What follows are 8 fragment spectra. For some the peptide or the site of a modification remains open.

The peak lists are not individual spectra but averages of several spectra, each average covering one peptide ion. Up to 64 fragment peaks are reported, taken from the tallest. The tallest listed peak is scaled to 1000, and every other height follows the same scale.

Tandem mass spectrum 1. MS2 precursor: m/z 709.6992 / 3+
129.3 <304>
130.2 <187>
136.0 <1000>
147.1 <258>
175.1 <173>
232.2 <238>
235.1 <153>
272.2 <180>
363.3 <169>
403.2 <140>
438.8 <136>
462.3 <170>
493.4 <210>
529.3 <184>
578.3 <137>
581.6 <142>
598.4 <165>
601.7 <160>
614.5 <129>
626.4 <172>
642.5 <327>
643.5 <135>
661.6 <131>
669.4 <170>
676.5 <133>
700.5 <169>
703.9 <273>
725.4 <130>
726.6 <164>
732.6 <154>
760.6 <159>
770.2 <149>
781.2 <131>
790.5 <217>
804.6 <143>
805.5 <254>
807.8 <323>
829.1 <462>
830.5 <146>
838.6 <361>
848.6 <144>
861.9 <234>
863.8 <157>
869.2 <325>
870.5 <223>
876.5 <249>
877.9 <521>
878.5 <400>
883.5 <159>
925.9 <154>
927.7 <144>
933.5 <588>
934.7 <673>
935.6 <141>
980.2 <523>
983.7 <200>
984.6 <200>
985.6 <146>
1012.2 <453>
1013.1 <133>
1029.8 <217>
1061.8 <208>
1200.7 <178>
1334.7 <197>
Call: RGGEEIYAGPLGHNSSELIK (99%)
Calculated monoisotopic mass: 2126.0756 Da
What each peak is: 129.3 a1, 136.0 immonium Y, 147.1 y1, 403.2 b7++, 438.8 b8++, 529.3 b5, 626.4 y12++, 642.5 b6, 643.5 b6 13C, 669.4 b13++, 676.5 y6, 703.9 p-H2O+++, 726.6 b14++, 770.2 b15++, 790.5 y7, 804.6 b16-H2O++, 805.5 b7, 869.2 b17-H2O++, 876.5 b8, 877.9 b17++, 927.7 y8, 933.5 b9, 934.7 b18++, 1200.7 b12

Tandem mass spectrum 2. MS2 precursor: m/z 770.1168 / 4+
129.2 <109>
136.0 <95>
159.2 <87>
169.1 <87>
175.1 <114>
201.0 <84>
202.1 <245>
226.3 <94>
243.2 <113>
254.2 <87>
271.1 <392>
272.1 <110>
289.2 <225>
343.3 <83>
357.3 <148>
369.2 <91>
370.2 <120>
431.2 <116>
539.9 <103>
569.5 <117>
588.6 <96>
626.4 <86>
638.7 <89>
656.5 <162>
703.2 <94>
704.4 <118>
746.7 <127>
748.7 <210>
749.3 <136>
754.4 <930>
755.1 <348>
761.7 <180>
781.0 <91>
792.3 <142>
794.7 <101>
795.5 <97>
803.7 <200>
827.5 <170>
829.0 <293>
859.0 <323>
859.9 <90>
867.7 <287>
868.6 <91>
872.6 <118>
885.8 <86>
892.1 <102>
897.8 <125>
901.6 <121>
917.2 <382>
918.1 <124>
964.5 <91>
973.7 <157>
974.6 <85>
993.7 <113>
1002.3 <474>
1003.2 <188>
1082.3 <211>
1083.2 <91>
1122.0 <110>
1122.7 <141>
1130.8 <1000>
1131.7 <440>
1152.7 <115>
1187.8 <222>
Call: SNSVTSQNPC(+57.02)GLVQNSHDTSHGNSPLLAR (99%)
Calculated monoisotopic mass: 3076.4381 Da
What each peak is: 175.1 y1, 202.1 b2, 271.1 b3-H2O, 289.2 b3, 370.2 b4-H2O, 569.5 y5, 656.5 y6, 704.4 b7, 746.7 y14++, 754.4 y21+++, 792.3 y22+++, 803.7 y15++, 827.5 y8, 867.7 y16++, 917.2 y17++, 964.5 y9, 973.7 y18++, 1002.3 y19++, 1082.3 y20++, 1130.8 y21++, 1152.7 y11, 1187.8 y22++

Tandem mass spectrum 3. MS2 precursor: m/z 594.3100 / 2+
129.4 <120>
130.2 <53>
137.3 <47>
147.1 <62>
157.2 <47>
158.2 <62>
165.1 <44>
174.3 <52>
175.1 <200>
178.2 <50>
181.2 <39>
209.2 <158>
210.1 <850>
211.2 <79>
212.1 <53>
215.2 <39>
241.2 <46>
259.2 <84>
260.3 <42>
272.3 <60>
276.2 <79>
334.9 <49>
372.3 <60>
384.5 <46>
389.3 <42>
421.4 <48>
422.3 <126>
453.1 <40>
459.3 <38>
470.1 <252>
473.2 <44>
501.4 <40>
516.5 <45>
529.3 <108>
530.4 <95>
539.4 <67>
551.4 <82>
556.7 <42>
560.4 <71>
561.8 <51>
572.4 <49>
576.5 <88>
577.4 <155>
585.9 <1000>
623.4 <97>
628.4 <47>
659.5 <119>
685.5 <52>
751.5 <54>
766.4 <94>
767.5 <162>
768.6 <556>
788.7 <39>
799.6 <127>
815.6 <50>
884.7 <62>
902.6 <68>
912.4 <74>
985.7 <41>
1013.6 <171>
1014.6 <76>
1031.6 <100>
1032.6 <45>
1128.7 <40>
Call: RENEVGNITR (99%)
Calculated monoisotopic mass: 1186.6054 Da
What each peak is: 157.2 y1-H2O, 158.2 y1-NH3, 175.1 y1, 259.2 y2-NH3, 276.2 y2, 389.3 y3, 501.4 a4, 516.5 y9++, 529.3 b4, 560.4 y5, 628.4 b5, 659.5 y6, 685.5 b6, 799.6 b7, 902.6 y8, 912.4 b8, 1013.6 b9, 1031.6 y9, 1032.6 y9 13C

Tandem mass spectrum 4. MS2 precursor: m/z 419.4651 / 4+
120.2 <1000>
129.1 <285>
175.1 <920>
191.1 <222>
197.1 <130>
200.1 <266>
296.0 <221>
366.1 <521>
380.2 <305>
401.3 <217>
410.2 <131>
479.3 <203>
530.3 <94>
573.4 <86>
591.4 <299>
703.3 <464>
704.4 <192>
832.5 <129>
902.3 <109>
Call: VEHLFFAQLYHDR (99%)
Calculated monoisotopic mass: 1673.8314 Da
What each peak is: 120.2 immonium F, 175.1 y1, 366.1 b3, 410.2 y3-NH3, 479.3 b4, 703.3 y5, 704.4 y5 13C, 902.3 y7

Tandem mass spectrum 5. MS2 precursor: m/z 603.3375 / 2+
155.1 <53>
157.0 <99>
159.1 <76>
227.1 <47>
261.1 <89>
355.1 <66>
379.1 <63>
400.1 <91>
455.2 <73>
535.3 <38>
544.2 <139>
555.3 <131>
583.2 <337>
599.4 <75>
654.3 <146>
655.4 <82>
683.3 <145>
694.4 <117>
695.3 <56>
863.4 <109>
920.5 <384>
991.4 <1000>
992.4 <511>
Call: TLAGGFIHVYK (90%)
Calculated monoisotopic mass: 1204.6604 Da
What each peak is: 400.1 b5, 863.4 y7, 920.5 y8, 991.4 y9, 992.4 y9 13C

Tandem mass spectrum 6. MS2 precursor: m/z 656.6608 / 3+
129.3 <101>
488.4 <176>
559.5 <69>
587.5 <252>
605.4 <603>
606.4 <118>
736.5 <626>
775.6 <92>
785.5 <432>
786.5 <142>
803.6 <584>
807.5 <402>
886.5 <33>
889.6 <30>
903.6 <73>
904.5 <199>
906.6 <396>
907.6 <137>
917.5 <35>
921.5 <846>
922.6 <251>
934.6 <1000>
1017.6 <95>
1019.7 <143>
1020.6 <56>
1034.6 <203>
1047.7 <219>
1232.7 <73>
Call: RLAFVESMINAMTAEER (99%)
Calculated monoisotopic mass: 1966.9605 Da
What each peak is: 129.3 a1, 488.4 b4, 559.5 a5, 587.5 b5, 605.4 y5, 606.4 y5 13C, 736.5 y6, 775.6 a7, 785.5 b7-H2O, 803.6 b7, 807.5 y7, 903.6 y8-H2O, 904.5 y8-NH3, 906.6 y16++, 917.5 b8-NH3, 921.5 y8, 922.6 y8 13C, 934.6 b8, 1017.6 y9-NH3, 1019.7 a9, 1034.6 y9, 1047.7 b9, 1232.7 b11

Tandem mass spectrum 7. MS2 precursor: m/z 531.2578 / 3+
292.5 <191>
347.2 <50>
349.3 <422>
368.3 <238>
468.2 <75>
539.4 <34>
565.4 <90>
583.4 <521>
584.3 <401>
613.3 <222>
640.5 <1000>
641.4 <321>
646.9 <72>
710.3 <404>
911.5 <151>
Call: SNS(+79.97)RNALEGPTPIR (65%); or S(+79.97)NSRNALEGPTPIR (25%)
What each peak is, assuming the first: 292.5 y5++, 368.3 y3-NH3, 565.4 y5-H2O, 583.4 y5, 640.5 y6, 641.4 y6 13C, 646.9 y12-H3PO4++, 710.3 b6, 911.5 b9-H3PO4

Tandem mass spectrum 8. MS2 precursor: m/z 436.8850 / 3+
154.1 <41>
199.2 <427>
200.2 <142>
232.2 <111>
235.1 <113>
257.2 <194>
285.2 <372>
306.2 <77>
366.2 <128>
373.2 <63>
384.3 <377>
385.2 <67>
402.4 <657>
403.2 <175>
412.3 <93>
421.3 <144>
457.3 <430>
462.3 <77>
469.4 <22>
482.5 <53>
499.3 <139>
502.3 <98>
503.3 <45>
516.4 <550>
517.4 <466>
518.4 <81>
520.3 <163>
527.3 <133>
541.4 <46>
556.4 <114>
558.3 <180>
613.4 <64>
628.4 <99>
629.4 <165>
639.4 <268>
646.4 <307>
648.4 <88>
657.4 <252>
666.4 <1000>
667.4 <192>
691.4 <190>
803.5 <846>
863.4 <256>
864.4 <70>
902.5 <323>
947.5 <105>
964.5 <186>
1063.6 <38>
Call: VC(+57.02)FVHFGDTVK (95%)
Calculated monoisotopic mass: 1307.6332 Da
What each peak is: 232.2 a2, 402.4 y7++, 462.3 y4, 502.3 y5-NH3, 503.3 y5-NH3 13C, 666.4 y6, 667.4 y6 13C, 803.5 y7, 902.5 y8, 1063.6 b9

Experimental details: Organism of origin: Zea mays. Fragmentation mode: HCD. Fragment tolerance: 0.5 m/z.